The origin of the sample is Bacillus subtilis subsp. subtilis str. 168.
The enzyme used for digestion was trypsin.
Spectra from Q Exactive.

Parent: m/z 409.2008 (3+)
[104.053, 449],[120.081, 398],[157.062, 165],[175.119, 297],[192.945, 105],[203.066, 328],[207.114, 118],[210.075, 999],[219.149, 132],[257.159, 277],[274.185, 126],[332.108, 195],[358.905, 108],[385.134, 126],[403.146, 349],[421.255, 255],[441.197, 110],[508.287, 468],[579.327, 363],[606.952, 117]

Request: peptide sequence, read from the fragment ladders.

In neutral form, the 3+ precursor at m/z 409.2008 has a mass of 1224.581 Da.

Stepping through the y ions from the C-terminus, beginning from water plus a proton (19.018):
y1 175.119: +156.101 = R
y2 274.185: +99.066 = V
y3 421.255: +147.070 = F
y4 508.287: +87.032 = S
y5 579.327: +71.040 = A
Spacing between the final y ion and MH+: 646.26 = a gap, left open

Starting from a proton (1.007), the b series reads from the N-terminus:
b2 203.066: +202.059 = a gap consistent with A + M, or C + V, or D + S
b3 332.108: +129.042 = E
b4 403.146: +71.038 = A

From b 403.146, y 579.327 and the neutral mass: 244.12 = a gap consistent with F + P, or L/I + M

Combined: {202.059}EA{244.12}ASFVR. These steps give only the mass of each gap.

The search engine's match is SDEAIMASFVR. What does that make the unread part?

202.059 = SD (calculated 202.059)
244.12 = IM (calculated 244.125)
Its calculated mass is 1224.581 Da, and the precursor gives 1224.581.

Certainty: very strong
Interpreted peaks: [(175.119, "y1"), (274.185, "y2"), (421.255, "y3"), (508.287, "y4"), (579.327, "y5"), (203.066, "b2"), (332.108, "b3"), (403.146, "b4"), (257.159, "y2-NH3"), (385.134, "b4-H2O"), (104.053, "immonium M"), (120.081, "immonium F")]